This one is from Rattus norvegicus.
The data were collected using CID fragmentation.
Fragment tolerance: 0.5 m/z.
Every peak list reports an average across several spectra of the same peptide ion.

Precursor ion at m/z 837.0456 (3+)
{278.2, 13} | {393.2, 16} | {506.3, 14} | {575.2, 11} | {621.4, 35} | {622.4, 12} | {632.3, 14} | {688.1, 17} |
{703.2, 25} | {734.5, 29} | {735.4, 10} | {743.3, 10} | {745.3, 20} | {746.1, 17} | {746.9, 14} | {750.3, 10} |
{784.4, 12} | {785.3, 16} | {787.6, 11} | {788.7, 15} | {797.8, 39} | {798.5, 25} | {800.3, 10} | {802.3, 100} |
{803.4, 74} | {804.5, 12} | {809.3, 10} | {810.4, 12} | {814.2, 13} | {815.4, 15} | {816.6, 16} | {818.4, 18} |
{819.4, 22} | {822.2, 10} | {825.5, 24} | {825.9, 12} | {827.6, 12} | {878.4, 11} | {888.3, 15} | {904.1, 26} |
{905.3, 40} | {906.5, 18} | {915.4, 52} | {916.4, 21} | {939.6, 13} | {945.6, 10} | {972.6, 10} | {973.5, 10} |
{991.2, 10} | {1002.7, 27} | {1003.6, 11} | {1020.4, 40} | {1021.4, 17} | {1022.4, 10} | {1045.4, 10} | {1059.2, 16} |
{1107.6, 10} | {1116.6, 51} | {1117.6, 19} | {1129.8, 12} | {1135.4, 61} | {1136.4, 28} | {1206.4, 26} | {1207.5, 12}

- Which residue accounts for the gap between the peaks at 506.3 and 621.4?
  They sit 115.1 apart, and that matches aspartate (D) (residue mass 115.0).

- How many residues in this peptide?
  Residues: 23.

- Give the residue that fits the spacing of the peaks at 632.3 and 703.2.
  Peak-to-peak difference 70.9; matches alanine (A), residue mass 71.0.

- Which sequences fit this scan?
  MKDWAAVLGDDTADDGNLDLDMK
Est. probability: 99%

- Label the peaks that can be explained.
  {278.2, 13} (y_2) | {393.2, 16} (y_3) | {506.3, 14} (y_4) | {575.2, 11} (?) | {621.4, 35} (y_5) | {622.4, 12} (y_5 M+1) | {632.3, 14} (b_5) | {688.1, 17} (?) |
{703.2, 25} (b_6) | {734.5, 29} (?) | {735.4, 10} (?) | {743.3, 10} (?) | {745.3, 20} (b_14 2+) | {746.1, 17} (?) | {746.9, 14} (?) | {750.3, 10} (?) |
{784.4, 12} (?) | {785.3, 16} (b_7-NH3) | {787.6, 11} (?) | {788.7, 15} (?) | {797.8, 39} (y_15 2+) | {798.5, 25} (?) | {800.3, 10} (?) | {802.3, 100} (b_7) |
{803.4, 74} (?) | {804.5, 12} (?) | {809.3, 10} (?) | {810.4, 12} (?) | {814.2, 13} (?) | {815.4, 15} (?) | {816.6, 16} (?) | {818.4, 18} (?) |
{819.4, 22} (?) | {822.2, 10} (?) | {825.5, 24} (?) | {825.9, 12} (?) | {827.6, 12} (?) | {878.4, 11} (?) | {888.3, 15} (b_17 2+ or y_8-NH3) | {904.1, 26} (y_17 2+) |
{905.3, 40} (y_8) | {906.5, 18} (?) | {915.4, 52} (b_8) | {916.4, 21} (b_8 M+1) | {939.6, 13} (y_18 2+) | {945.6, 10} (?) | {972.6, 10} (?) | {973.5, 10} (?) |
{991.2, 10} (?) | {1002.7, 27} (b_19 2+) | {1003.6, 11} (?) | {1020.4, 40} (y_9) | {1021.4, 17} (y_9 M+1) | {1022.4, 10} (?) | {1045.4, 10} (?) | {1059.2, 16} (?) |
{1107.6, 10} (b_21-H2O 2+) | {1116.6, 51} (b_21 2+) | {1117.6, 19} (?) | {1129.8, 12} (?) | {1135.4, 61} (y_10) | {1136.4, 28} (y_10 M+1) | {1206.4, 26} (y_11) | {1207.5, 12} (y_11 M+1)

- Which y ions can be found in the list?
  y2, y3, y4, y5, y8, y9, y10, y11, y15, y17 and y18.